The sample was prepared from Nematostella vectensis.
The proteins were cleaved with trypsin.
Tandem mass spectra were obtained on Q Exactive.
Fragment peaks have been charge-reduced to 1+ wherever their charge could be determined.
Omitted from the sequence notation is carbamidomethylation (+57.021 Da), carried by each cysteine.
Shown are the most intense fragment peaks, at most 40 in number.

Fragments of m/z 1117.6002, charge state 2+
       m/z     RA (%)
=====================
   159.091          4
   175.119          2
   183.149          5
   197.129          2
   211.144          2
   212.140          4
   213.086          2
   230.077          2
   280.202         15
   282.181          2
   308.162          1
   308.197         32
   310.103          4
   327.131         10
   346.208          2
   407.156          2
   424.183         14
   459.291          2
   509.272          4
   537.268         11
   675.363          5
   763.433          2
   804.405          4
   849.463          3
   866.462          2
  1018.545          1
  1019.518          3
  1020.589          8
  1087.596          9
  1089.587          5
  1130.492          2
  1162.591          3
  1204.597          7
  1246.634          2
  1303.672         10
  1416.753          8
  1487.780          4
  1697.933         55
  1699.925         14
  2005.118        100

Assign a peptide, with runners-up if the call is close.
#1 NDPPIPLAIVDATIESELAQK	0.99

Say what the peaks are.
int(PI-CO) (183.15); int(PI) (211.14); int(DP) (213.09); b_2 (230.08); int(PLA) (282.18); int(PPI) (308.20); b_3-NH3 (310.10); b_3 (327.13); y_3 (346.21); b_4-NH3 (407.16); b_4 (424.18); y_4 (459.29); a_5 (509.27); b_5 (537.27); y_6 (675.36); y_7 (804.41); y_16^2 (849.46); y_9 (1018.55); y_10 (1089.59); y_11 (1204.60); y_12 (1303.67); y_13 (1416.75); y_14 (1487.78); y_16 (1697.93); y_19 (2005.12)

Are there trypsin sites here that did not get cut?
No site was missed.

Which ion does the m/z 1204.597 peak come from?
m/z 1204.597 is labelled y_11, which refers to the last 11 residues (DATIESELAQK), charge 1+.

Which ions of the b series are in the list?
b2, b3, b4 and b5.

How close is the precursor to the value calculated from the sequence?
Since the calculated m/z is 1117.5994, the error works out to +0.7 ppm.